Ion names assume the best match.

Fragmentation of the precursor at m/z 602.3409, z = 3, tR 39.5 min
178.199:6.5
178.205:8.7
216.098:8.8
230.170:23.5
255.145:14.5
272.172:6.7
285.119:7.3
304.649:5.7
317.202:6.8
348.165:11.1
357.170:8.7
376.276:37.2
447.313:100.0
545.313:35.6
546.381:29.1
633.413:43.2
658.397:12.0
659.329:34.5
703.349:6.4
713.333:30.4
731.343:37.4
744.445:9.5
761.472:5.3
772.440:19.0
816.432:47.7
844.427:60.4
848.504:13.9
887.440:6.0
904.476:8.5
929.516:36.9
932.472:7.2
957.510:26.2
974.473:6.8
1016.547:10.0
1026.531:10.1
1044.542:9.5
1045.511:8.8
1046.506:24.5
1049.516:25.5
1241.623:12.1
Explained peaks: 376.276 [y1+]; 447.313 [y2+]; 546.381 [y3+]; 633.413 [y4+]; 761.472 [y5+]; 848.504 [y6+]; 731.343 [b7+]; 844.427 [b8+]; 957.510 [b9+]; 1044.542 [b10+]; 744.445 [y5-NH3+]; 713.333 [b7-H2O+]; 357.170 [b7-H2O++]; 1026.531 [b10-H2O+]; 1241.623 [b12-H2O+]; 703.349 [a7+]; 816.432 [a8+]; 929.516 [a9+]; 1016.547 [a10+]; 216.098 [int. NT]; 230.170 [intact tag]
Proposed sequence: RGNNTTSLLSQSVAK(tmt)
Certainty: confident
Not ruled out: -
Bonds covered: 8 of 14 | Organism: Mus musculus | Neutral mass: 1804.001 Da | Residues whose order the peaks leave open: R1-S7

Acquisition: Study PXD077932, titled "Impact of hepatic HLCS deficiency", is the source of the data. Organism: Mus musculus. Recorded for this sample: run type: fraction series; material: liver; genotype: Hlcs floxed; time: 24 h fasted; tmt mix: eGFP-injected control and iCre-injected Hlcs liver knockout; fraction: 15. Enzymatic digestion was performed using trypsin. For these measurements the instrument was Orbitrap Fusion Lumos and fragmentation was done by HCD.